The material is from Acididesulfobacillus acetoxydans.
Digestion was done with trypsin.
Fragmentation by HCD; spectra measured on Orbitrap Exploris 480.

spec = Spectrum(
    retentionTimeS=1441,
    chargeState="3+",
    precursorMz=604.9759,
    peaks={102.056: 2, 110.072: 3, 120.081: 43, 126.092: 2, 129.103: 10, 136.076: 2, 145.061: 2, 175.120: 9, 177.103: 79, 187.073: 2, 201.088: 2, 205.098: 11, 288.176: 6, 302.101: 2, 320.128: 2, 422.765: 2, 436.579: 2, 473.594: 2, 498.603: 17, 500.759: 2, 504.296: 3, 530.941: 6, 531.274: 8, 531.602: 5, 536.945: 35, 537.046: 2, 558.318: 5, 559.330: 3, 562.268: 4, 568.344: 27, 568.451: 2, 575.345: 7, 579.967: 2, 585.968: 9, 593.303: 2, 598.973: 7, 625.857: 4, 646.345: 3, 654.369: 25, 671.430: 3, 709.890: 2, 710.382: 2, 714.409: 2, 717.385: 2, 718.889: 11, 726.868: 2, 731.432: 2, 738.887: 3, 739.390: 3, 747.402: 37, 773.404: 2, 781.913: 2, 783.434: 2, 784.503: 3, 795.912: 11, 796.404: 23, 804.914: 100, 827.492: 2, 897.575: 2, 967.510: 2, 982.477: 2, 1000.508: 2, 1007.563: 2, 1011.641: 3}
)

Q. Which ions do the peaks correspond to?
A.
102.056	immonium E
120.081	immonium F
136.076	immonium Y
175.120	y1
177.103	a2
187.073	int. GE
205.098	b2
288.176	y4²⁺
302.101	int. N[Deamidated]GE
320.128	b3
422.765	y7²⁺
498.603	y13³⁺
504.296	y8²⁺
536.945	y14³⁺
558.318	y4-NH3
568.344	y9²⁺
575.345	y4
585.968	y15³⁺
598.973	precursor-H2O³⁺
625.857	y10²⁺
654.369	y11²⁺
709.890	y12-H2O²⁺
710.382	y12-NH3²⁺
714.409	y6-NH3
718.889	y12²⁺
731.432	y6
738.887	y13-NH3²⁺
739.390	y13-NH3²⁺ 13C
747.402	y13²⁺
795.912	y14-H2O²⁺
796.404	y14-NH3²⁺
804.914	y14²⁺
827.492	y7-NH3

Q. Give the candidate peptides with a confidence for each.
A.
- GFN[Deamidated]GEGDKYLGVPFRR - 99%